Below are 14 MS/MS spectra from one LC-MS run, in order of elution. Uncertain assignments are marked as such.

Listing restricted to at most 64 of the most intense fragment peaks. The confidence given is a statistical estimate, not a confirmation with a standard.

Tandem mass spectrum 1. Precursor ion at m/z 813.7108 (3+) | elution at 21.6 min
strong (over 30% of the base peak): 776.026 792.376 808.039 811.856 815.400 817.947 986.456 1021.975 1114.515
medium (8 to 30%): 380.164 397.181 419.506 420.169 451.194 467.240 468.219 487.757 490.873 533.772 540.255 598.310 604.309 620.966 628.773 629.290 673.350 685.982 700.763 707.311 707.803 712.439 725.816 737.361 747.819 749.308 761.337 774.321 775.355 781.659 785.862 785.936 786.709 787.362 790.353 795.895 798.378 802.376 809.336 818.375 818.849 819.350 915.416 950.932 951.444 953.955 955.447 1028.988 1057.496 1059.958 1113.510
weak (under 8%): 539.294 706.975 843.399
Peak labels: 707.311 y12²⁺; 809.336 y14²⁺; 915.416 y16²⁺; 950.932 y17²⁺; 986.456 y18²⁺; 1021.975 y19²⁺; 1057.496 y20²⁺; 1114.515 y21²⁺; 397.181 b4; 468.219 b5; 451.194 b5-NH3; 775.355 b16-NH3²⁺; 818.375 b17-H2O²⁺; 1059.958 b21-H2O²⁺; 792.376 p-CH4SO³⁺; 808.039 p-NH3³⁺
Proposed sequence: NPNAAAAVLM(ox)GHNTSTSQAM(ox)HQR, probability 0.90
PTMs: oxidation on M10 and oxidation on M20 | Molecular formula: C97H159N35O35S2 | Matched intensity: 41% | Backbone bonds with an ion: 8 of 22 | Precursor neutral mass: 2438.111 Da

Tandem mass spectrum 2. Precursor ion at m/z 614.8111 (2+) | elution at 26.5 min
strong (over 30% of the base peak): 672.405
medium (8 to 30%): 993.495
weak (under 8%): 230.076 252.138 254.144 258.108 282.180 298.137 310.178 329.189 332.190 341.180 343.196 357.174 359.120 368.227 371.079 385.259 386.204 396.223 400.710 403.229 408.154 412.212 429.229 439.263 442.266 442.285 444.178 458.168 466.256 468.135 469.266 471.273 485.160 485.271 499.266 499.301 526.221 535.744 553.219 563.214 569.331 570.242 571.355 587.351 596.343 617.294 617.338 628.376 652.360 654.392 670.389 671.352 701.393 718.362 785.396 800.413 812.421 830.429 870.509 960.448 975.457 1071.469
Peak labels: 332.190 y3; 403.229 y4; 870.509 y9; 230.076 b2; 359.120 b3; 386.204 y4-NH3; 596.343 y6-NH3; 485.160 b5-H2O
Proposed sequence: NDESGIPIANAK, probability 0.90
PTMs: none | Molecular formula: C51H85N15O20 | Matched intensity: 7% | Backbone bonds with an ion: 4 of 11 | Precursor neutral mass: 1227.608 Da

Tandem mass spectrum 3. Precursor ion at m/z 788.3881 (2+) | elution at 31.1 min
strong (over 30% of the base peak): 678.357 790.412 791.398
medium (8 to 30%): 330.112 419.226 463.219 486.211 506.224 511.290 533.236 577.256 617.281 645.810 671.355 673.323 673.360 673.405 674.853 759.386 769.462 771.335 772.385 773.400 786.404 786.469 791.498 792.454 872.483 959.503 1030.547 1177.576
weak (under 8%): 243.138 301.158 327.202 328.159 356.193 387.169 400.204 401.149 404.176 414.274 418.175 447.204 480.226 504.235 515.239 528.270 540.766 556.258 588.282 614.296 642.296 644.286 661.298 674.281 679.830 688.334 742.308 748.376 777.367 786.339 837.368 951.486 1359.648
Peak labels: 759.386 y7; 872.483 y8; 959.503 y9; 1030.547 y10; 1177.576 y11; 328.159 b3; 617.281 b6; 1359.648 y13-NH3; 679.830 y13-H2O²⁺
Proposed sequence: AQQAM(ox)ASLSPDALEK, probability 0.90
PTMs: oxidation on M5 | Molecular formula: C65H110N18O25S | Matched intensity: 12% | Backbone bonds with an ion: 6 of 14 | Precursor neutral mass: 1574.762 Da

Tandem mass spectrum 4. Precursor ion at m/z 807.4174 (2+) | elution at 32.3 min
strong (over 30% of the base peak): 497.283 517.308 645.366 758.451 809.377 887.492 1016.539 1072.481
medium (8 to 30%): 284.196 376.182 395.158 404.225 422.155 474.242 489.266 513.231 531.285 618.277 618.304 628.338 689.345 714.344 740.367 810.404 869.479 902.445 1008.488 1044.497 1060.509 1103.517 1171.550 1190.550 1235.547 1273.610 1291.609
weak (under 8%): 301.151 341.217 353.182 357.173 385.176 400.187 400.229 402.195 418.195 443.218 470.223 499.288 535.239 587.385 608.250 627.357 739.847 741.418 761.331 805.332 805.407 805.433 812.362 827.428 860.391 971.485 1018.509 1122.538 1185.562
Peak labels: 474.242 y4; 902.445 y9; 1103.517 y11; 1273.610 y13; 341.217 b3; 400.187 y3-NH3; 443.218 y9-NH3²⁺; 1185.562 y12-NH3
Proposed sequence: LNLAVNSGSGNIGQNR, probability 0.90
PTMs: none | Molecular formula: C65H112N24O24 | Matched intensity: 8% | Backbone bonds with an ion: 4 of 15 | Precursor neutral mass: 1612.820 Da

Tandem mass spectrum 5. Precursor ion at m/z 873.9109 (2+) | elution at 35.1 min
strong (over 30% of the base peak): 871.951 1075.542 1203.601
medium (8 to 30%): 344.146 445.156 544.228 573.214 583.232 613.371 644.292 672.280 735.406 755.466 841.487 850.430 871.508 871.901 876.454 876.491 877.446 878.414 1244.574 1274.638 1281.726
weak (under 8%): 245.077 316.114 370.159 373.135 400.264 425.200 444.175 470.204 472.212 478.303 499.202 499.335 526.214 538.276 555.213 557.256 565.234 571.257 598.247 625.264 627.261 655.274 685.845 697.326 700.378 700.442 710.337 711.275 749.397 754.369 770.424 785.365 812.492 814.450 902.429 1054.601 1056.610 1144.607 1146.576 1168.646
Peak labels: 478.303 y4; 735.406 y6; 850.430 y7; 1075.542 y9; 538.276 y9²⁺; 1146.576 y10; 1203.601 y11; 1274.638 y12; 344.146 b3; 544.228 b5; 672.280 b7; 526.214 b5-H2O; 583.232 b6-H2O; 644.292 a7; 316.114 int(DEA); 373.135 int(DQE); 444.175 int(DQEA); 598.247 int(PQDQE)
Proposed sequence: EVDEAGAPQDQEAFIK, probability 0.99
PTMs: none | Molecular formula: C75H115N19O29 | Matched intensity: 41% | Backbone bonds with an ion: 8 of 15 | Precursor neutral mass: 1745.807 Da

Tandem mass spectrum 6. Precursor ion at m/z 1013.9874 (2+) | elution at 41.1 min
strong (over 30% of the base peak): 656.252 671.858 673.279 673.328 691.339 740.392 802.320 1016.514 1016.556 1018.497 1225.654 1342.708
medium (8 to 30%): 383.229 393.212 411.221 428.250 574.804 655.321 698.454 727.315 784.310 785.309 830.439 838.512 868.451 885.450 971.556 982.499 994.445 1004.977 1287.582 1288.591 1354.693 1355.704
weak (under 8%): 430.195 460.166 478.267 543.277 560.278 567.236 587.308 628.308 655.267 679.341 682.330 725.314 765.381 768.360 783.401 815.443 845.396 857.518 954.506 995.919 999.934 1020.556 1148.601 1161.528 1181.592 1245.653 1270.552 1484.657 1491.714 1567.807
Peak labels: 428.250 y4; 740.392 y7; 868.451 y8; 1225.654 y11; 1354.693 y12; 1567.807 y14; 460.166 b5; 673.279 b7; 802.320 b8; 1287.582 b12; 411.221 y4-NH3; 655.267 b7-H2O; 656.252 b7-NH3; 784.310 b8-H2O; 994.445 b10-H2O; 1270.552 b12-NH3; 1004.977 p-H2O²⁺; 430.195 int(SENV); 1288.591 b12 isotope; 1355.704 y12 isotope
Proposed sequence: GADSENVEPLFQPTNPSPK, probability 0.90
PTMs: none | Molecular formula: C88H135N23O32 | Matched intensity: 38% | Backbone bonds with an ion: 6 of 18 | Precursor neutral mass: 2025.960 Da

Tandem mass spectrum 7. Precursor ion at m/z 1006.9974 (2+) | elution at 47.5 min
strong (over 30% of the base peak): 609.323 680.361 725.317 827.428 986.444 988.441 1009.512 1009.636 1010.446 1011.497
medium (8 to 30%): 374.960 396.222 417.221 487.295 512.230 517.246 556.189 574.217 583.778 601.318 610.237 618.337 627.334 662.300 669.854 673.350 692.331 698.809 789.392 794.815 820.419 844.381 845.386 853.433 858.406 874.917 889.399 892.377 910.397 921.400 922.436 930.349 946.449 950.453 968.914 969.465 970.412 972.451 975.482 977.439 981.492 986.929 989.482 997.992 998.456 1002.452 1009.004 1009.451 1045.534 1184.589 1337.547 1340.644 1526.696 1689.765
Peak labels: 853.433 y7; 981.492 y8; 1340.644 y13; 1526.696 y15; 1689.765 y16; 845.386 y16²⁺; 950.453 y18²⁺; 487.295 b4; 673.350 b6; 662.300 y13-NH3²⁺; 997.992 p-H2O²⁺
Proposed sequence: LPLYGEGGSSAQTFTDTIR, probability 0.45 / LPIYGEGGSSAQTFTDTIR, probability 0.45
Leucine and isoleucine cannot be told apart here.
Precursor neutral mass: 2011.980 Da

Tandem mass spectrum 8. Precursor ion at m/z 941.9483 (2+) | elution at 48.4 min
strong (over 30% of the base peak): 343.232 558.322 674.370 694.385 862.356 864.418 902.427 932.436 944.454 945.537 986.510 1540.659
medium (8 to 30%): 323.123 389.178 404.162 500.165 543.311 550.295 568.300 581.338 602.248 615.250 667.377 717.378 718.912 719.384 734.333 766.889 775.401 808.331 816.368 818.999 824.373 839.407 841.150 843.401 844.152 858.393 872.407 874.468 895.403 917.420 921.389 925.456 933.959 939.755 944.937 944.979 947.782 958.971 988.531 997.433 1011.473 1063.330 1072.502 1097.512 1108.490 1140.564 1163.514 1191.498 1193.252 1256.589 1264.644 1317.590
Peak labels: 343.232 y3; 775.401 y7; 874.468 y8; 862.356 b7; 1108.490 b9; 1540.659 b13; 602.248 b5-H2O
Proposed sequence: M(ox)EETLNQFVM(ox)EGVPVK, probability 0.90
PTMs: oxidation on M1 and oxidation on M10 | Molecular formula: C81H131N19O28S2 | Matched intensity: 16% | Backbone bonds with an ion: 4 of 15 | Precursor neutral mass: 1881.882 Da

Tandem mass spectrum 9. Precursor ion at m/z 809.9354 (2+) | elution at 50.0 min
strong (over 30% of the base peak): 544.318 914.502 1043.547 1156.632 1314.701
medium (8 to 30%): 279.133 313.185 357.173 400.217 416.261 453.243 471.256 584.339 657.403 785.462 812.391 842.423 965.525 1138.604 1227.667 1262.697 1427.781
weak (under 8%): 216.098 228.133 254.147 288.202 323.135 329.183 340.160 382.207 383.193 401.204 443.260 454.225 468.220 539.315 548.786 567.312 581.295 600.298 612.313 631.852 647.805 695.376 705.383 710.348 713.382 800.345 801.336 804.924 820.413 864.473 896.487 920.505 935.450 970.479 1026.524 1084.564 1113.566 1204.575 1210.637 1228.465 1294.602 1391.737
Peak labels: 864.473 y8; 965.525 y9; 1262.697 y12; 631.852 y12²⁺; 1391.737 y13; 228.133 b2; 357.173 b3; 454.225 b4; 567.312 b5; 329.183 a3; 539.315 a5
Proposed sequence: VQEPLSTDGFSVIVK, probability 0.90
PTMs: none | Molecular formula: C73H119N17O24 | Matched intensity: 11% | Backbone bonds with an ion: 6 of 14 | Precursor neutral mass: 1617.856 Da

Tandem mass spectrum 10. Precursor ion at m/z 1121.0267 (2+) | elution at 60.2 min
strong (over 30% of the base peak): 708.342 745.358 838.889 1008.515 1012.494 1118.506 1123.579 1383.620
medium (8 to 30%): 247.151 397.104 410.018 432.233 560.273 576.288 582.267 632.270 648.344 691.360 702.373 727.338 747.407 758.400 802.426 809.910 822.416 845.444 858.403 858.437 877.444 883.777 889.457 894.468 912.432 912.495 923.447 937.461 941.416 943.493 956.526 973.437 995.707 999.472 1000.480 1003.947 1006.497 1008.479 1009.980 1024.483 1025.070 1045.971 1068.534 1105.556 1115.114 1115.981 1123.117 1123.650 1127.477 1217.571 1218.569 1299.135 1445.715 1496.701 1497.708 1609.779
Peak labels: 432.233 y3; 708.342 y5; 937.461 y7; 1024.483 y8; 1383.620 y11; 1496.701 y12; 1609.779 y13; 632.270 b6; 745.358 b7; 858.437 b8; 1217.571 b11; 727.338 b7-H2O; 1218.569 b11 isotope; 1497.708 y12 isotope
Proposed sequence: AMEAQTIITEESTQFEAWR, probability 0.90
PTMs: none | Molecular formula: C97H149N25O34S | Matched intensity: 27% | Backbone bonds with an ion: 7 of 18 | Precursor neutral mass: 2240.039 Da

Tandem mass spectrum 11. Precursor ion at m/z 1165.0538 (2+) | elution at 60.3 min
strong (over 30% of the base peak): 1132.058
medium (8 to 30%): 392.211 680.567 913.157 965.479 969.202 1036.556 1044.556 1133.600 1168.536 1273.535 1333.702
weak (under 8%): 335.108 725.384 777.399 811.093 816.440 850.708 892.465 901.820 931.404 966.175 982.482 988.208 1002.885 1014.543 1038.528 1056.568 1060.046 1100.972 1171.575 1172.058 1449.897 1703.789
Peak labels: 392.211 y4; 1273.535 y12; 1703.789 y16; 725.384 b7; 1056.568 b10
Proposed sequence: VPSVQDVFAIGDC(cam)SGYLESTGK, probability 0.60
Precursor neutral mass: 2328.093 Da

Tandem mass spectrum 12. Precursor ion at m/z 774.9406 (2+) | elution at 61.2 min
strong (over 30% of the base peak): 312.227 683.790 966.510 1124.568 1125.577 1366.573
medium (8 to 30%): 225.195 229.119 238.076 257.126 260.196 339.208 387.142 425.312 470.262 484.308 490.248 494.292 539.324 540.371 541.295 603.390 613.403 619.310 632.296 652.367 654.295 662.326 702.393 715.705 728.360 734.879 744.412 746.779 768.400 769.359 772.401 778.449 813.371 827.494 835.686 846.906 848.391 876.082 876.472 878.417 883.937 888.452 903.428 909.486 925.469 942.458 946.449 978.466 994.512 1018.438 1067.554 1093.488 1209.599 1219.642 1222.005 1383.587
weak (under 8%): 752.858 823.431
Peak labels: 260.196 y2; 494.292 y4; 652.367 y6; 909.486 y8; 966.510 y9; 1067.554 y10; 1124.568 y11; 312.227 b3; 425.312 b4; 1219.642 y12-H2O; 1125.577 y11 isotope
Proposed sequence: VVLLGTGWAGTSFLK, probability 0.99
PTMs: none | Molecular formula: C74H117N17O19 | Matched intensity: 25% | Backbone bonds with an ion: 8 of 14 | Precursor neutral mass: 1547.867 Da

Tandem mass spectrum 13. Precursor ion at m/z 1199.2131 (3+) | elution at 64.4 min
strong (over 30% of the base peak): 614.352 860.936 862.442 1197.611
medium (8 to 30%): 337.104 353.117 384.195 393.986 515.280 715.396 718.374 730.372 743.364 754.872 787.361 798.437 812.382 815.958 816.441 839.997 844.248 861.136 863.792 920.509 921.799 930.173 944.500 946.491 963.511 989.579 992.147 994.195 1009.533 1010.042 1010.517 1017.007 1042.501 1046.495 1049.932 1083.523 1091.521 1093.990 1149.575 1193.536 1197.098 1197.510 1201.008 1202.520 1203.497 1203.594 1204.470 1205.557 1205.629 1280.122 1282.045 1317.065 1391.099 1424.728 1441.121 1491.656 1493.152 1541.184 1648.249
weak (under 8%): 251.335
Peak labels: 1203.594 y11; 754.872 y14²⁺; 812.382 y15²⁺; 1093.990 y20²⁺; 1317.065 y24²⁺; 1441.121 y26²⁺; 1491.656 y27²⁺; 1541.184 y28²⁺; 1648.249 y30²⁺; 515.280 b6; 614.352 b7; 715.396 b8; 816.441 b9; 963.511 b10; 1149.575 b12; 798.437 b9-H2O; 1193.536 p-NH3³⁺
Proposed sequence: ATGATLVTTFADMEGEETFDPAHLGSADEVVEER, probability 0.90
PTMs: none | Molecular formula: C153H235N39O59S | Matched intensity: 29% | Backbone bonds with an ion: 11 of 33 | Precursor neutral mass: 3594.617 Da

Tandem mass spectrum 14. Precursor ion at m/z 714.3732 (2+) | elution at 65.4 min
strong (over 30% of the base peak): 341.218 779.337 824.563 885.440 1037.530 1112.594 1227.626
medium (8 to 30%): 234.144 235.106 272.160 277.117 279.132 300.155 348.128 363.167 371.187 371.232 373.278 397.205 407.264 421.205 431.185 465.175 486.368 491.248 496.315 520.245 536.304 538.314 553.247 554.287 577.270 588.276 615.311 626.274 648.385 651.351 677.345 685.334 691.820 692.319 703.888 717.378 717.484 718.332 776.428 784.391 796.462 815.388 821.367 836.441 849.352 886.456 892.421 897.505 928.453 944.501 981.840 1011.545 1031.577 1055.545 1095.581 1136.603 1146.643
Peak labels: 407.264 y3; 536.304 y4; 796.462 y6; 897.505 y7; 1011.545 y8; 1112.594 y9; 1227.626 y10; 1095.581 y9-NH3
Proposed sequence: SIDTNTFLEFLK, probability 0.99
PTMs: none | Molecular formula: C66H102N14O21 | Matched intensity: 17% | Backbone bonds with an ion: 7 of 11 | Precursor neutral mass: 1426.732 Da

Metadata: The origin of the sample is Arabidopsis thaliana. GS-tagged KNL2 was affinity-purified on IgG magnetic beads from PSB-D cell extracts, separated by SDS-PAGE, and the gel lanes were sliced and digested in-gel with trypsin. Peptides were run on a C18 nanoLC coupled to a maXis plus UHR-QTOF with DDA and CID. Sample conditions: extract: IgG bead affinity purification, in-gel tryptic digest. Proteins were cut into peptides with trypsin. The instrument was maXis.